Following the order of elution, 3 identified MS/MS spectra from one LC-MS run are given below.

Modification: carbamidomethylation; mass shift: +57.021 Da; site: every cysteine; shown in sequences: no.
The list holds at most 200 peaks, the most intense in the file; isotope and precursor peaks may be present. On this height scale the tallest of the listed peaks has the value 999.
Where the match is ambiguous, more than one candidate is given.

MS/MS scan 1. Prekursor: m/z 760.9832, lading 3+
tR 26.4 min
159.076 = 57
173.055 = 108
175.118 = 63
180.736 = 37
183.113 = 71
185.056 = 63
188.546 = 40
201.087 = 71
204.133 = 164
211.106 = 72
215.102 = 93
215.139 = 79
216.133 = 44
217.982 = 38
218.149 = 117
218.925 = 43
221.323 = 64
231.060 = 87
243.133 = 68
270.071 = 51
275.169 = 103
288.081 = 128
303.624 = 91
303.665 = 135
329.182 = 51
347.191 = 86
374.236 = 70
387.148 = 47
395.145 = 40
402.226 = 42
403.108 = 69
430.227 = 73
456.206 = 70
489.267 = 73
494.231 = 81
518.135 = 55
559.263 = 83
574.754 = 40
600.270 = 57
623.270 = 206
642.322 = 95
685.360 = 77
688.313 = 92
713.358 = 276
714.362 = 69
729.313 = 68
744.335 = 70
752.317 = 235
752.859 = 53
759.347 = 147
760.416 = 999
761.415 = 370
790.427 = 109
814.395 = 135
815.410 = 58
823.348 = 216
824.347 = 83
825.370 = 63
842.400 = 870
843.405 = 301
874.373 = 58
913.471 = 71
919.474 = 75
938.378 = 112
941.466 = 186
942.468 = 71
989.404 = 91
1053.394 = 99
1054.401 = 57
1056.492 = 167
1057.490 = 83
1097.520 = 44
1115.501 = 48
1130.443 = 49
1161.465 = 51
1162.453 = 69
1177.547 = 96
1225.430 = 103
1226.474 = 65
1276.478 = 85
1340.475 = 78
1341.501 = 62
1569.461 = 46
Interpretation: LERENAEVDGDDDAEEM(+15.99)EAK (confident)
Theoretical neutral mass: 2279.9336 Da
Ion assignments: y2+ at 218.15 | y3+ at 347.19 | y4+ at 494.23 | y5+ at 623.27 | y6+ at 752.32 | y7+ at 823.35 | y8+ at 938.38 | y9+ at 1053.39 | y12+ at 1340.48 | b2+ at 243.13 | b5+ at 642.32 | b6+ at 713.36 | b7+ at 842.40 | b8+ at 941.47 | b9+ at 1056.49 | y3-H2O+ at 329.18 | y4-CH4SO+ at 430.23 | y5-NH3++ at 303.62 | y6-CH4SO+ at 688.31 | y7-CH4SO+ at 759.35 | y8-CH4SO+ at 874.37 | y9-CH4SO+ at 989.40 | y12-CH4SO+ at 1276.48 | b7-NH3+ at 825.37 | a2+ at 215.14 | a6+ at 685.36 | a8+ at 913.47 | internal-DG at 173.06 | internal-AE at 201.09 | internal-VD at 215.10 | internal-DD at 231.06 | internal-DGD at 288.08 | internal-VDGD at 387.15 | internal-DGDD at 403.11 | b6+ isotope at 714.36 | y7+ isotope at 824.35 | b7+ isotope at 843.41 | b8+ isotope at 942.47 | y9+ isotope at 1054.40 | b9+ isotope at 1057.49

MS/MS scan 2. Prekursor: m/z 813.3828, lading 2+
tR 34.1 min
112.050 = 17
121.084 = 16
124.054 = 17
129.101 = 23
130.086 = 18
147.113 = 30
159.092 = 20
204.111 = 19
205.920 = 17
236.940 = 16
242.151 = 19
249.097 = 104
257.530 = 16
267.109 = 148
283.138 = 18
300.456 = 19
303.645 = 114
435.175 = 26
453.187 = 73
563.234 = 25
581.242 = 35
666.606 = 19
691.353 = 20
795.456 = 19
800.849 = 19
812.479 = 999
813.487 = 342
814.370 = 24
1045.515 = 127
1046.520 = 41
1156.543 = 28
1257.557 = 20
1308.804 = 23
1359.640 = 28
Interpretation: EHWQPQETNESLK (fairly confident)
Theoretical neutral mass: 1624.7481 Da
Ion assignments: y1+ at 147.11 | y6+ at 691.35 | y9+ at 1045.52 | y11+ at 1359.64 | b2+ at 267.11 | b3+ at 453.19 | b4+ at 581.24 | y1-H2O+ at 129.10 | y1-NH3+ at 130.09 | y10-NH3+ at 1156.54 | b2-H2O+ at 249.10 | b3-H2O+ at 435.18 | b4-H2O+ at 563.23 | Imm-W at 159.09 | y9+ isotope at 1046.52

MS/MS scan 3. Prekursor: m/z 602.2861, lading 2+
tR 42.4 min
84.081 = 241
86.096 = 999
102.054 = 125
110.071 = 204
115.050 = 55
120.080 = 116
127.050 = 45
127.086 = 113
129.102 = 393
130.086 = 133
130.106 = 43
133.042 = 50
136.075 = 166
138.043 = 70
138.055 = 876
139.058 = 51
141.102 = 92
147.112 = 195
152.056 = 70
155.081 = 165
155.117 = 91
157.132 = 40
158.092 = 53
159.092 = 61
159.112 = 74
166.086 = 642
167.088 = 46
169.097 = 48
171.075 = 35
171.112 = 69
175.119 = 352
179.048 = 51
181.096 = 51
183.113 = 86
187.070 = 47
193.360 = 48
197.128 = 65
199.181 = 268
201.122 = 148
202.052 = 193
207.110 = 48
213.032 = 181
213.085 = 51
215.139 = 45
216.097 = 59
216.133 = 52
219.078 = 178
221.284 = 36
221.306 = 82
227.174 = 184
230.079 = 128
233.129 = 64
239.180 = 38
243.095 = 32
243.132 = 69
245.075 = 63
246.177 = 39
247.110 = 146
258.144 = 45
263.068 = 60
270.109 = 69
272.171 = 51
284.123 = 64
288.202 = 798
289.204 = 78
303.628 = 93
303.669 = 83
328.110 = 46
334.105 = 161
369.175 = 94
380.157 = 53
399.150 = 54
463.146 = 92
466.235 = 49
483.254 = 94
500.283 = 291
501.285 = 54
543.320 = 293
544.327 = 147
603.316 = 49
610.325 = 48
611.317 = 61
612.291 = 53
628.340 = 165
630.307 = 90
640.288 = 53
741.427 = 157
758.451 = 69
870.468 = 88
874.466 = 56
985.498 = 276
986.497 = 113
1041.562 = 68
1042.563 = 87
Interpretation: AM(+15.99)DEIQPDLR (confident)
Theoretical neutral mass: 1202.5601 Da
Ion assignments: y1+ at 175.12 | y2+ at 288.20 | y4+ at 500.28 | y5+ at 628.34 | y6+ at 741.43 | y7+ at 870.47 | y8+ at 985.50 | b2+ at 219.08 | b3+ at 334.11 | b4+ at 463.15 | y1-NH3+ at 158.09 | y4-NH3+ at 483.25 | y5-H2O+ at 610.33 | y5-NH3+ at 611.32 | b2-CH4SO+ at 155.08 | b3-CH4SO+ at 270.11 | b4-CH4SO+ at 399.15 | b6-CH4SO+ at 640.29 | Imm-L/I at 86.10 | Imm-E at 102.05 | y2+ isotope at 289.20 | y4+ isotope at 501.29 | y8+ isotope at 986.50

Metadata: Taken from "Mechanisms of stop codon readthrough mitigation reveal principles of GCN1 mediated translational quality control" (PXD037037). The study covers Caenorhabditis elegans and Homo sapiens. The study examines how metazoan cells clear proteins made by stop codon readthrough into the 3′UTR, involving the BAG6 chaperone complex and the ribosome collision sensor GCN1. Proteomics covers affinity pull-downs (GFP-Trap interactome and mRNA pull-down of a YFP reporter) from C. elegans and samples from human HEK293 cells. Digestion: trypsin. The fragmentation method was HCD, and the measurements were made on Q Exactive HF.